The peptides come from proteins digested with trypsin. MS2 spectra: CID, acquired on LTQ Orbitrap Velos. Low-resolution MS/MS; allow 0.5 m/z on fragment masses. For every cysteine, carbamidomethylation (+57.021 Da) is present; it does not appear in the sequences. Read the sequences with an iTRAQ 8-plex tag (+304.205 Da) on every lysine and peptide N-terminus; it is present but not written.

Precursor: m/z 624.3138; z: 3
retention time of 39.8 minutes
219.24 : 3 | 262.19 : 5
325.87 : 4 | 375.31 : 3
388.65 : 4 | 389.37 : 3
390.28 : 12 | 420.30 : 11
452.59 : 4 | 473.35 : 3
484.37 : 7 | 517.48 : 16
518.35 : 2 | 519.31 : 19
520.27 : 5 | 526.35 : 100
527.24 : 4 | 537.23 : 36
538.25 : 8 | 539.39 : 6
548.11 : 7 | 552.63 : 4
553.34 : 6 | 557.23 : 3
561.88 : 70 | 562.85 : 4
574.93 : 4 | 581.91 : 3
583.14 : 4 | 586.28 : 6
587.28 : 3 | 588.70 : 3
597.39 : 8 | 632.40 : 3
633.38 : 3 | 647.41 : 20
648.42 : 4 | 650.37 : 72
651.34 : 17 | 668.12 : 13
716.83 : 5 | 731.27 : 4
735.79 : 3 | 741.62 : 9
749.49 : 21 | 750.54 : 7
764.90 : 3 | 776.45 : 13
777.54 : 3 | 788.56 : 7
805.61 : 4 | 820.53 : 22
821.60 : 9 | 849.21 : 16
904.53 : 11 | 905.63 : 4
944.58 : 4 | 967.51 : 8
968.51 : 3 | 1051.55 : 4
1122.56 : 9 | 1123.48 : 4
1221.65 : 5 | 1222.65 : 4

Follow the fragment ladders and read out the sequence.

The precursor is at m/z 624.3138, its charge is 3+, and its neutral mass is 1869.920 Da.

The y ladder begins at 19.018 (water plus a proton) and is read from the C-terminus:
y2 262.19: +243.17 = a gap that may be D + Q, or E + N, or G + W, or R + S (this step gives no order)
y3 390.28: +128.09 = Q
y4 537.23: +146.95 = a gap consistent with F, or M(+15.99)
y5 650.37: +113.14 = L/I
y6 749.49: +99.12 = V
y7 820.53: +71.04 = A
y8 967.51: +146.98 = a gap consistent with F, or M(+15.99)
Mass difference, last y ion to MH+: 903.42 = a gap, not read here

b ions, from the N-terminus, starting at a proton (1.007):
b1 420.30: +419.29 = D with the terminal +304.21
b2 519.31: +99.01 = V
b3 647.41: +128.10 = Q
b4 776.45: +129.04 = E
b5 904.53: +128.08 = Q
b6 1051.55: +147.02 = a gap consistent with F, or M(+15.99)
b7 1122.56: +71.01 = A
b8 1221.65: +99.09 = V

Together the steps give DVQEQ[147.02 Da]AVL[146.95 Da]Q[243.17 Da], with each open stretch written as its mass. Any L could be I.

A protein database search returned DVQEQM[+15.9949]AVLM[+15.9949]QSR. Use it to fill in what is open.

M[+15.9949] accounts for the 147.02 gap (calc. 147.035).
M[+15.9949] accounts for the 146.95 gap (calc. 147.035).
SR accounts for the 243.17 gap (calc. 243.133).
Whole peptide: calculated 1869.923 Da, measured 1869.920.

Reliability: 0.99
Peak identities:
b6 2+: 526.35
y5: 650.37
b7 2+: 561.88
y4: 537.23
y7: 820.53
y6: 749.49
b3: 647.41
b2: 519.31
y5 13C: 651.34
b6-H2O 2+: 517.48
b12 2+: 849.21
b9 2+: 668.12
b4: 776.45
y3: 390.28
b5: 904.53
b1: 420.30
b10 2+: 741.62
b7: 1122.56
y7 13C: 821.60
y4 13C: 538.25
y8: 967.51
y6 13C: 750.54
y8 2+: 484.37
y2: 262.19
b8: 1221.65
b7 13C: 1123.48
b11 2+: 805.61
b8 13C: 1222.65
b5 13C: 905.63
b3 13C: 648.42
b6: 1051.55
y6 2+: 375.31
y5-H2O: 632.40
y8 13C: 968.51
b4 13C: 777.54